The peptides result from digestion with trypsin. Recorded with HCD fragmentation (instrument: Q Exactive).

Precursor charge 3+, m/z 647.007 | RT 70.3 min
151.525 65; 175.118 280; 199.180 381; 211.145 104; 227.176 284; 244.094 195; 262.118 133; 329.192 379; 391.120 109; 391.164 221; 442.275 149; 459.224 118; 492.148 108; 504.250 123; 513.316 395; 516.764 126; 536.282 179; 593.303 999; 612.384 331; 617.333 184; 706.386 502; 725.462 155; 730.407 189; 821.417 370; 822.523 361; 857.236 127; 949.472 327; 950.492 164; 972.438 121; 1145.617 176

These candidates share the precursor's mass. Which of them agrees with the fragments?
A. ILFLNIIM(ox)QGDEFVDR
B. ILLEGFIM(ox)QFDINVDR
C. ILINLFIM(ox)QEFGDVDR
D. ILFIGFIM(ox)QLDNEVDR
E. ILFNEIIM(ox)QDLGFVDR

It's E: ILFNEIIM(ox)QDLGFVDR.

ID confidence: secure, 99%
Assignments: 175.118 y1, 536.282 y4, 593.303 y5, 706.386 y6, 821.417 y7, 949.472 y8, 227.176 b2, 617.333 b5, 730.407 b6, 199.180 a2, 244.094 int(NE), 262.118 int(FN)